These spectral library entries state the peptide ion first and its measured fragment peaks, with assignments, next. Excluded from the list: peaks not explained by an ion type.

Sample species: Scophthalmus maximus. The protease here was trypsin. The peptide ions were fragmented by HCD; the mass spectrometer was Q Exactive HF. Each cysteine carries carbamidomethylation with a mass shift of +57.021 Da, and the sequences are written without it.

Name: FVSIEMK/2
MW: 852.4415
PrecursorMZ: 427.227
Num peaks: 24
120.081 100 immonium F
129.102 8 y1-H2O
130.086 4 y1-NH3
147.113 8 y1
173.128 6 internal SI-CO
201.123 7 internal SI
219.149 65 a2
243.134 1 internal IE
247.144 9 b2
260.143 2 y2-H2O
261.127 2 y2-NH3
278.153 18 y2
316.166 1 b3-H2O
330.166 15 internal SIE
334.176 1 b3
389.186 9 y3-H2O
407.196 9 y3
418.225 1 prec-H2O++
429.237 1 internal VSIE
461.207 2 internal SIEM
520.280 4 y4
607.312 71 y5
688.370 2 y6-H2O
706.381 16 y6
Assignment confidence: 99%

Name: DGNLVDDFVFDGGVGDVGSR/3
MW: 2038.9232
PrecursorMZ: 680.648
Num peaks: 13
120.081 100 immonium F
175.120 13 y1
287.098 24 b3
319.173 11 y3
400.182 15 b4
418.242 30 y4
533.266 10 y5
590.289 90 y6
689.357 14 y7
746.390 16 y8
803.398 38 y9
918.425 32 y10
1065.499 26 y11
Assignment confidence: 99%

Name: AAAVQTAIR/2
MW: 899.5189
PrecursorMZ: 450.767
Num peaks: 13
115.087 34 a2
143.081 50 b2
175.119 28 y1
214.119 49 b3
242.150 10 internal AAV
285.672 11 y5-H2O++
313.187 13 b4
460.289 42 y4
570.330 14 y5-H2O
571.323 14 y5-NH3
588.347 100 y5
687.411 53 y6
758.452 55 y7
Assignment confidence: 99%